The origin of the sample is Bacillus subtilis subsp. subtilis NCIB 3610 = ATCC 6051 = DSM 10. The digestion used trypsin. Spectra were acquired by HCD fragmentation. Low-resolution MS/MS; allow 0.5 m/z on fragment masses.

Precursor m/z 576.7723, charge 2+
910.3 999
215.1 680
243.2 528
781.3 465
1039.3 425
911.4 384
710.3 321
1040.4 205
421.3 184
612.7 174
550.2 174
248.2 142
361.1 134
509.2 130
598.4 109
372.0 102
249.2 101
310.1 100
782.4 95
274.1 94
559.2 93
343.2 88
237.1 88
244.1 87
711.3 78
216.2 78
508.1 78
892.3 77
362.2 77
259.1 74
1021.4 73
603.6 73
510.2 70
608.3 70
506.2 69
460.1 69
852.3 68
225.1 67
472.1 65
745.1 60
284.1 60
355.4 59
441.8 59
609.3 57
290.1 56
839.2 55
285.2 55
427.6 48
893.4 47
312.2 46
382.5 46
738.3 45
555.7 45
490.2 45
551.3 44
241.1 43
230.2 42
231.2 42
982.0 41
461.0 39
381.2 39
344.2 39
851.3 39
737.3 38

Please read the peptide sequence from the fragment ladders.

The precursor ion at m/z 576.7723 carries charge 2+, so its neutral mass is 1151.530 Da.

From the C-terminus, the y series, with water plus one proton (19.018) as its origin:
y2 274.1: +255.1 = tentatively R + V, order unknown
y3 421.3: +147.2 = F
y4 550.2: +128.9 = E
y5 710.3: +160.1 = C(+57.02)
y6 781.3: +71.0 = A
y7 910.3: +129.0 = E
y8 1039.3: +129.0 = E
End of the y ladder to MH+: 113.2 = L/I

The b series is read from the N-terminus and starts from a proton (1.007):
b2 243.2: +242.2 = tentatively E + L/I, or K/Q + N, order unknown
b3 372.0: +128.8 = E

That gives LEEAC[Carbamidomethyl]EF[255.1 Da]; these steps do not settle the rest. L = Leu or Ile.

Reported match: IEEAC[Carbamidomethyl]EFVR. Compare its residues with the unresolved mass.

255.1 Da is VR, whose residues add up to 255.170.
Total: 1151.528 Da calculated, 1151.530 Da from the precursor.

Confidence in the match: high
Ion assignments:
a2 215.1
b2-H2O 225.1
b2 243.2
y2 274.1
b3 372.0
y3 421.3
y4 550.2
y4 M+1 551.3
y5 710.3
y5 M+1 711.3
y6 781.3
y6 M+1 782.4
a7 851.3
y7-H2O 892.3
y7 910.3
y7 M+1 911.4
y8-H2O 1021.4
y8 1039.3
y8 M+1 1040.4